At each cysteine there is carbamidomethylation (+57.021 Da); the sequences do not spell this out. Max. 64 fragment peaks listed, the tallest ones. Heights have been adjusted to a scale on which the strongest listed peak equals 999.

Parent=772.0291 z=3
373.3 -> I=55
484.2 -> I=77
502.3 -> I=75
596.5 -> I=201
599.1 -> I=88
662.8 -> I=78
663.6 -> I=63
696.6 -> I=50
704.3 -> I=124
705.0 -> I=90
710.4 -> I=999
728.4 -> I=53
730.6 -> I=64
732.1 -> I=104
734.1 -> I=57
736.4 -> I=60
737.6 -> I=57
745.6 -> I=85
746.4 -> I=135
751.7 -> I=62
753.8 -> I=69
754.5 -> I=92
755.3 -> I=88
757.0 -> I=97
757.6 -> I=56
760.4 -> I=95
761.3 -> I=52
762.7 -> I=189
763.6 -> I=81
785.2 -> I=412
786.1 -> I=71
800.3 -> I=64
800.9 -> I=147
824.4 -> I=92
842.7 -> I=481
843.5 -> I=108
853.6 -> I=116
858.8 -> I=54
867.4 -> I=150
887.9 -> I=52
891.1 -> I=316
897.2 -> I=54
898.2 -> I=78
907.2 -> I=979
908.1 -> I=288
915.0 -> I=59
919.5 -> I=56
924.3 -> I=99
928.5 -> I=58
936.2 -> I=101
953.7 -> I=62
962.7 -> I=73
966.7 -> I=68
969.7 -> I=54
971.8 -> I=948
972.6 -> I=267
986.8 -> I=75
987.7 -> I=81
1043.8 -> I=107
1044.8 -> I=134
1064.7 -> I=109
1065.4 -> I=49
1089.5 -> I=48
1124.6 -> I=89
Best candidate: DAWEEDPFGANIKDGFIYAR [firm, 99%]
Modifications: none
Chemical formula: C106H148N26O33
Monoisotopic mass: 2313.0702 Da
Share of listed intensity explained: 50%
Cleavages seen: 10 of 19
Observed mass: 2313.065 Da
Peak annotations: 710.4 -> y18^3+; 907.2 -> y16^2+; 971.8 -> y17^2+; 842.7 -> y15^2+; 785.2 -> y14^2+; 746.4 -> b6; 1064.7 -> y18^2+; 824.4 -> y7-NH3; 599.1 -> y10^2+; 662.8 -> y12^2+; 484.2 -> b4-H2O; 502.3 -> b4; 953.7 -> b17^2+; 736.4 -> y13^2+; 373.3 -> b3; 969.7 -> y8

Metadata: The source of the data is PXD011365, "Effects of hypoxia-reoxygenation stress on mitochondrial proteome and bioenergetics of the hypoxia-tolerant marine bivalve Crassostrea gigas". Sample from Magallana gigas. Sample conditions: material: gill mitochondria; extract: phosphoprotein-enriched mitochondrial proteins. Protein digestion was performed with trypsin. Low-resolution MS/MS; allow 0.5 m/z on fragment masses.